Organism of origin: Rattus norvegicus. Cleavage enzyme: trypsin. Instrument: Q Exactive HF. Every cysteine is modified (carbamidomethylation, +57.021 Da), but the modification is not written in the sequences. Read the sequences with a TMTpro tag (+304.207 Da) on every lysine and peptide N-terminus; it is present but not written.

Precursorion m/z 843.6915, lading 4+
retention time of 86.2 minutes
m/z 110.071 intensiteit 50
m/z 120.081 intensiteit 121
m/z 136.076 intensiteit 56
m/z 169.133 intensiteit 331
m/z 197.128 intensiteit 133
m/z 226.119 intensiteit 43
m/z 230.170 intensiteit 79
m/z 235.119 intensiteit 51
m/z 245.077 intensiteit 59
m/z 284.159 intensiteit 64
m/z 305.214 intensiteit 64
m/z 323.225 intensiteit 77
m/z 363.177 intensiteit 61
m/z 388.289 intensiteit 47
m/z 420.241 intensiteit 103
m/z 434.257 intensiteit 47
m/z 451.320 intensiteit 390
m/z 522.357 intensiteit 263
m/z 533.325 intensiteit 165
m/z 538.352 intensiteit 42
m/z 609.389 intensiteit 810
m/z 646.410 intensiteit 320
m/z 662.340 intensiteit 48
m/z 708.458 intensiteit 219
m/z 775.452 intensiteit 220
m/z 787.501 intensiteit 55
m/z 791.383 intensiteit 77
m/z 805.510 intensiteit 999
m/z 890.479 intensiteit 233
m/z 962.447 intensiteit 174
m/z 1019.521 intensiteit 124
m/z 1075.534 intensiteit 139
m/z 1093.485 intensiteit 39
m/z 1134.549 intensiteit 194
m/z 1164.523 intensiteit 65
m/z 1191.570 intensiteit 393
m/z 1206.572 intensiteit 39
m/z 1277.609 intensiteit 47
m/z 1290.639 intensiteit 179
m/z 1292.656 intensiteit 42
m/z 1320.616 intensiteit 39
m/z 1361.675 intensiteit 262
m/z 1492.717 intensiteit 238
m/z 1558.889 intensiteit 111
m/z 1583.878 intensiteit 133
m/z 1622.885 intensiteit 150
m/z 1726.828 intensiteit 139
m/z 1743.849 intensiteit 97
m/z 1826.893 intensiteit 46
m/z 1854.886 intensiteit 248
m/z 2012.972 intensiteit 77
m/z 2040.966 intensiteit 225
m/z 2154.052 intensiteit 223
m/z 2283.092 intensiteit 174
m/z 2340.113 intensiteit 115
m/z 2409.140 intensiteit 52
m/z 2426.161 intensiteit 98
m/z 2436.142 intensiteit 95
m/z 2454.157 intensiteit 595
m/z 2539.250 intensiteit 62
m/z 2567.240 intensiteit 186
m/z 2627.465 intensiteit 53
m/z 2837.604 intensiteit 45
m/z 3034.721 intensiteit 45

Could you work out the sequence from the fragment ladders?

The precursor, m/z 843.6915 with charge state 4+, has neutral mass 3370.737 Da.

y ions, from the C-terminus, starting at water plus a proton (19.018):
y1 451.320: +432.302 = K(+304.21)
y2 522.357: +71.037 = A
y3 609.389: +87.032 = S
y4 708.458: +99.069 = V
y5 805.510: +97.052 = P
Whole peptide (MH+) minus the last y ion: 2566.23 = a gap that this step does not resolve

In the b series, reading runs from the N-terminus and begins at a proton (1.007):
b1 420.241: +419.234 = D with the terminal +304.21
b2 533.325: +113.084 = L/I
b3 646.410: +113.085 = L/I
b4 775.452: +129.042 = E
b5 890.479: +115.027 = D
b6 1019.521: +129.042 = E
b7 1134.549: +115.028 = D
b8 1191.570: +57.021 = G
b9 1290.639: +99.069 = V
b10 1361.675: +71.036 = A
b11 1492.717: +131.042 = M
b13 1726.828: +234.111 = a gap (could be A + Y, or F + S, or H + P, in either order)
b14 1854.886: +128.058 = Q
b15 2040.966: +186.080 = W
b16 2154.052: +113.086 = L/I
b17 2283.092: +129.040 = E
b18 2340.113: +57.021 = G
b19 2454.157: +114.044 = N
b20 2567.240: +113.083 = L/I

So far the sequence reads DLLEDEDGVAM[234.111 Da]QWLEGNLPVSAK, with masses in place of the unread parts. I and L are not distinguished.

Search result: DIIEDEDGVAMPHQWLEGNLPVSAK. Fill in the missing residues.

Gap 234.111 -> PH (234.112)
Total: 3370.736 Da calculated, 3370.737 Da from the precursor.

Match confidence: 99%
Fragment annotation: 110.071 is immonium H, 169.133 is int(PV-CO), 197.128 is int(PV), 235.119 is int(PH), 245.077 is int(ED), 284.159 is int(PVS), 305.214 is tag ion, 363.177 is int(PHQ), 420.241 is b1, 451.320 is y1, 522.357 is y2, 533.325 is b2, 609.389 is y3, 646.410 is b3, 662.340 is int(PHQWL), 708.458 is y4, 775.452 is b4, 787.501 is y5-H2O, 791.383 is int(PHQWLE), 805.510 is y5, 890.479 is b5, 1019.521 is b6, 1134.549 is b7, 1191.570 is b8, 1290.639 is b9, 1361.675 is b10, 1492.717 is b11, 1726.828 is b13, 1826.893 is a14, 1854.886 is b14, 2012.972 is a15, 2040.966 is b15, 2154.052 is b16, 2283.092 is b17, 2340.113 is b18, 2426.161 is a19, 2436.142 is b19-H2O, 2454.157 is b19, 2539.250 is a20, 2567.240 is b20